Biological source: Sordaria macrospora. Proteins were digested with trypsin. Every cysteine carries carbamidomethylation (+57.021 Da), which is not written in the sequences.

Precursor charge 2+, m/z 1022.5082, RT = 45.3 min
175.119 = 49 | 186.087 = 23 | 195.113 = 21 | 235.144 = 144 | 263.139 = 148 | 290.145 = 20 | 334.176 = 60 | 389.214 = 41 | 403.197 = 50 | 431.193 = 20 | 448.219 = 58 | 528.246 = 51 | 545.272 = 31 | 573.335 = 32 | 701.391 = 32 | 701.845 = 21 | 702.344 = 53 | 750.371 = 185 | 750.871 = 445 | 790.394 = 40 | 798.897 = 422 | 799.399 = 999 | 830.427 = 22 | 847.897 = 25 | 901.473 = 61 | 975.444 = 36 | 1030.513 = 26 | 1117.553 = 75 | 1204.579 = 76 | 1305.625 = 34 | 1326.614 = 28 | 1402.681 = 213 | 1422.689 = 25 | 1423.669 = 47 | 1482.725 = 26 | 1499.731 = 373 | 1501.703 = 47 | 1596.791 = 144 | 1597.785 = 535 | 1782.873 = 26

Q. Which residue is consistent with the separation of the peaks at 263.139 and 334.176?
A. Peak-to-peak difference 71.037; matches alanine (A), residue mass 71.037.

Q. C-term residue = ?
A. R (arginine).

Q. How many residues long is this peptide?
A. Residues: 19.

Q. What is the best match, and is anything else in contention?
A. YVANPPPTSSEAEQAIVDR [99%]

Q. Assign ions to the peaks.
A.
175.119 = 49 [y(1)] | 186.087 = 23 [internal AN] | 195.113 = 21 [internal PP] | 235.144 = 144 [a(2)] | 263.139 = 148 [b(2)] | 290.145 = 20 [y(2)] | 334.176 = 60 [b(3)] | 389.214 = 41 [y(3)] | 403.197 = 50 [unknown] | 431.193 = 20 [b(4)-17] | 448.219 = 58 [b(4)] | 528.246 = 51 [b(5)-17] | 545.272 = 31 [b(5)] | 573.335 = 32 [y(5)] | 701.391 = 32 [y(6)] | 701.845 = 21 [y(13)^2] | 702.344 = 53 [unknown] | 750.371 = 185 [y(14)^2] | 750.871 = 445 [unknown] | 790.394 = 40 [unknown] | 798.897 = 422 [y(15)^2] | 799.399 = 999 [unknown] | 830.427 = 22 [unknown] | 847.897 = 25 [unknown] | 901.473 = 61 [y(8)] | 975.444 = 36 [unknown] | 1030.513 = 26 [y(9)] | 1117.553 = 75 [y(10)] | 1204.579 = 76 [y(11)] | 1305.625 = 34 [y(12)] | 1326.614 = 28 [unknown] | 1402.681 = 213 [y(13)] | 1422.689 = 25 [unknown] | 1423.669 = 47 [unknown] | 1482.725 = 26 [unknown] | 1499.731 = 373 [y(14)] | 1501.703 = 47 [unknown] | 1596.791 = 144 [y(15)] | 1597.785 = 535 [unknown] | 1782.873 = 26 [unknown]

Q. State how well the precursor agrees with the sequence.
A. Using the theoretical m/z of 1022.5027, one obtains an error of +5.4 ppm.

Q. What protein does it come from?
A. Carboxymuconolactone decarboxylase-like domain-containing protein (SMACR_06509, A0A8S8ZHJ2), residues 159 to 177.

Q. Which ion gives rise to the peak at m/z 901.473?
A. The signal at m/z 901.473 is annotated y(8): the last 8 residues (AEQAIVDR), charge 1+.

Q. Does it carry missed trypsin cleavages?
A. None present.